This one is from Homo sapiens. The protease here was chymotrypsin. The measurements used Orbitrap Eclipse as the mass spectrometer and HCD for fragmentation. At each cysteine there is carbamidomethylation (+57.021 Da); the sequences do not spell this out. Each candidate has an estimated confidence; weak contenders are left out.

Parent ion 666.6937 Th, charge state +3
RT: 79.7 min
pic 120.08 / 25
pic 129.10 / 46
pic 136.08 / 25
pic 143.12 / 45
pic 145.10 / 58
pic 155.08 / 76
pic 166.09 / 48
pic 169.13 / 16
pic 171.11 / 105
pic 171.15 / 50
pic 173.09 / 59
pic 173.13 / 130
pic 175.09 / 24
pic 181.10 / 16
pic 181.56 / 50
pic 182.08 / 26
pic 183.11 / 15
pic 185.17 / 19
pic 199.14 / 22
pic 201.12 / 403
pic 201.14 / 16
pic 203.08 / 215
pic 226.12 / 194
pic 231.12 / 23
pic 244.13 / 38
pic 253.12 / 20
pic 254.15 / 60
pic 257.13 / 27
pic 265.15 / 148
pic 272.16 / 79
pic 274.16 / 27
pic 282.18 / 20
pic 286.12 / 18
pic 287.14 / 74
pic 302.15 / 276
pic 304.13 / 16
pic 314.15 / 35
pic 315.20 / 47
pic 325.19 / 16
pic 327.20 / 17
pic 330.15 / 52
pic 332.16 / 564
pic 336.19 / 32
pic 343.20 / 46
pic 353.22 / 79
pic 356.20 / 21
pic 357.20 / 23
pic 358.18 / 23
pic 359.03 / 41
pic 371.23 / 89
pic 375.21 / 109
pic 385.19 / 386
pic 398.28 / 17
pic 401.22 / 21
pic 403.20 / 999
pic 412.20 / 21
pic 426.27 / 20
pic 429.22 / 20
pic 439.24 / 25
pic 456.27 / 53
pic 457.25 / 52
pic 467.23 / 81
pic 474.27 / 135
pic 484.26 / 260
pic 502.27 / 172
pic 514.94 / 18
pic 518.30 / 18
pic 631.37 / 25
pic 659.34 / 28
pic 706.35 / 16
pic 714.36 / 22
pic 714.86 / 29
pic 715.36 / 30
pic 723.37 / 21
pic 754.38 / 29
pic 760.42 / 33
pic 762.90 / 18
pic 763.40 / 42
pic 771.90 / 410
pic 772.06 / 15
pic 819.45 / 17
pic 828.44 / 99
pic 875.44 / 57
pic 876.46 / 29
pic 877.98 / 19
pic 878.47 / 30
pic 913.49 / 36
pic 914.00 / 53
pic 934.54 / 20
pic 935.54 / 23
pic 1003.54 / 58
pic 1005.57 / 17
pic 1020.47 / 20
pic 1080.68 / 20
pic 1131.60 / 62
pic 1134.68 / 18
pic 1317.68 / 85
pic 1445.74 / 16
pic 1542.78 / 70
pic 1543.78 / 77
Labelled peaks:
518.30 → y4
631.37 → y5
760.42 → y6
875.44 → y7
1003.54 → y8
502.27 → y8++
1131.60 → y9
1317.68 → y10
659.34 → y10++
1445.74 → y11
723.37 → y11++
1542.78 → y12
771.90 → y12++
828.44 → y13++
877.98 → y14++
913.49 → y15++
173.09 → b2
244.13 → b3
343.20 → b4
429.22 → y7-H2O++
714.36 → y11-H2O++
714.86 → y11-NH3++
762.90 → y12-H2O++
155.08 → b2-H2O
226.12 → b3-H2O
325.19 → b4-H2O
145.10 → a2
315.20 → a4
254.15 → internal-TAV-H2O
272.16 → internal-TAV
412.20 → internal-PQW
715.36 → y11-NH3++ iso1
878.47 → y14++ iso1
914.00 → y15++ iso1
1543.78 → y12 iso1
Interpretation: ATAVIPQWQKDELRETL
Estimated confidence: 0.99
Calculated mass: 1997.0582 Da; Backbone bonds with an ion: 12 of 16; Protein: Alanine--tRNA ligase, cytoplasmic (AARS1, P49588); Position in protein: 803-819; Organism: Homo sapiens